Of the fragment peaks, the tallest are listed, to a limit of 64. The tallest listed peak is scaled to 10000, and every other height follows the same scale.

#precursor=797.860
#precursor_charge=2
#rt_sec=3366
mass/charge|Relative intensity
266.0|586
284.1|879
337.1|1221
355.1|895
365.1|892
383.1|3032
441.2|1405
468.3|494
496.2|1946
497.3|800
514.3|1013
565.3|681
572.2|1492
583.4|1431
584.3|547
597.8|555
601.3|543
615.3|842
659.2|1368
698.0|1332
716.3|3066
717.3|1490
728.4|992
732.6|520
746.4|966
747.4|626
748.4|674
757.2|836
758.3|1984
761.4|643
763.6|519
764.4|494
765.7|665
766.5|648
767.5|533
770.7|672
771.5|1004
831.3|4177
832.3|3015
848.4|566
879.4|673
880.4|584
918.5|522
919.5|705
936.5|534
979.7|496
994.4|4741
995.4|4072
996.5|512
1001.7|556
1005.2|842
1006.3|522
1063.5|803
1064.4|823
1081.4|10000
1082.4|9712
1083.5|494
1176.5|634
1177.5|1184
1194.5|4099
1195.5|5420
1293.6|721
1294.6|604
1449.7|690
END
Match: EATVLSYDGSMYMK
Reliability: 0.60
Close rivals: EATVLSYDGSMFM(ox)K (confidence 0.25); none of these (confidence 0.15)
Another sequence also explains some of the peaks.
Labelled peaks under the best match:
441.2 → y3+
572.2 → y4+
659.2 → y5+
716.3 → y6+
831.3 → y7+
994.4 → y8+
1081.4 → y9+
1194.5 → y10+
597.8 → y10++
1293.6 → y11+
698.0 → y12++
514.3 → b5+
601.3 → b6+
879.4 → b8+
936.5 → b9+
1064.4 → y9-NH3+
1176.5 → y10-H2O+
1177.5 → y10-NH3+
284.1 → b3-H2O+
383.1 → b4-H2O+
496.2 → b5-H2O+
583.4 → b6-H2O+
746.4 → b7-H2O+
918.5 → b9-H2O+
497.3 → b5-H2O+ isotope
717.3 → y6+ isotope
1294.6 → y11+ isotope

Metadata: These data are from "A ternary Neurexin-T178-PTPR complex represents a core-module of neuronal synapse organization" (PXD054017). Organisms in this study: Mus musculus and Rattus norvegicus. Sample conditions: material: brain membrane fraction; treatment: affinity purification with anti-NRX1-3; method: Orbitrap Elite, CID top10. Protease used: trypsin. Low-resolution MS/MS; allow 0.5 m/z on fragment masses.